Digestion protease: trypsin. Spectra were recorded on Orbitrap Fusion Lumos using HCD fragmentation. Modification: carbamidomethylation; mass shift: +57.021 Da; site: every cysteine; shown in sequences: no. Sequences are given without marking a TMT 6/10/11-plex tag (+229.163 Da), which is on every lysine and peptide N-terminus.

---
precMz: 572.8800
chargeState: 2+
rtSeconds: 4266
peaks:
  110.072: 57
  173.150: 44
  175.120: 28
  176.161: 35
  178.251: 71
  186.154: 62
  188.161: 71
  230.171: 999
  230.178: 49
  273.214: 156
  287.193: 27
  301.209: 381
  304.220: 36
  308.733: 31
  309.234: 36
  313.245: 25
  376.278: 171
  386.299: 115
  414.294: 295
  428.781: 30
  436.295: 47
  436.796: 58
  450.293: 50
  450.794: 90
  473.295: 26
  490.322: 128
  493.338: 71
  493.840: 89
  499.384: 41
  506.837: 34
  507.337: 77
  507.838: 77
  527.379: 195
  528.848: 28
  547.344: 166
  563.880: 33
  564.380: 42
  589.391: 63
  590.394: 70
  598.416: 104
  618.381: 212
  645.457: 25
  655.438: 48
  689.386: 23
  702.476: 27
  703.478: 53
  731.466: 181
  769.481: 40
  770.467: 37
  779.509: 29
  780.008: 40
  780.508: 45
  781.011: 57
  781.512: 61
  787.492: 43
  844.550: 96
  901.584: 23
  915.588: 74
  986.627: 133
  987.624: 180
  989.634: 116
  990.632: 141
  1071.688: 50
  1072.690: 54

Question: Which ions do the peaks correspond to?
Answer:
ion	m/z
y1 +K	376.278
y2 +N	490.322
y3 +G	547.344
y4 +A	618.381
y5 +L	731.466
y6 +I	844.550
b1 +A	301.209
b2 +I	414.294
b3 +L	527.379
b4 +A	598.416
b5 +G	655.438
b6 +N	769.481
y2-NH3	473.295
a1	273.214
a2	386.299
a3	499.384
parent-H2O²⁺	563.880
tag ion	230.171
parent-H2O²⁺+i	564.380

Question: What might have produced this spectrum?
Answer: AILAGNK [almost certain, 99%]

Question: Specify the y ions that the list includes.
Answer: y1, y2, y3, y4, y5 and y6.